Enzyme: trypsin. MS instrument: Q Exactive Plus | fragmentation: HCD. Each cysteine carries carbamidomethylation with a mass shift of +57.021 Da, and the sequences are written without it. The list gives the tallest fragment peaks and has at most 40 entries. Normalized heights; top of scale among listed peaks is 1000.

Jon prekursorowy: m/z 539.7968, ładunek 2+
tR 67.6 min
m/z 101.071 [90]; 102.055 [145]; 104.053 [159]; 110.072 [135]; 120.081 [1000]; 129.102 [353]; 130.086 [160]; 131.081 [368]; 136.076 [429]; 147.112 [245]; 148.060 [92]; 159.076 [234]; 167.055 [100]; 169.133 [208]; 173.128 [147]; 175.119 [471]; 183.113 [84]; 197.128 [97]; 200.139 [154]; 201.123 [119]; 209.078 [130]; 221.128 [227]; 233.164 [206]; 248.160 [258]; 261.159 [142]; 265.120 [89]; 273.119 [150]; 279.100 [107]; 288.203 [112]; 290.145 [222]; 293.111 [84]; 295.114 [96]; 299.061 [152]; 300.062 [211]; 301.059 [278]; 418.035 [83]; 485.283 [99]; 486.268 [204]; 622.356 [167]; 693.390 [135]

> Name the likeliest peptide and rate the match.
1. SANLAFNTIK, 99%

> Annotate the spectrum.
147.112 is y1, 622.356 is y5, 693.390 is y6, 159.076 is b2, 273.119 is b3, 129.102 is y1-H2O, 130.086 is y1-NH3, 131.081 is a2, 120.081 is imm F

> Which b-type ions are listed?
b2 and b3.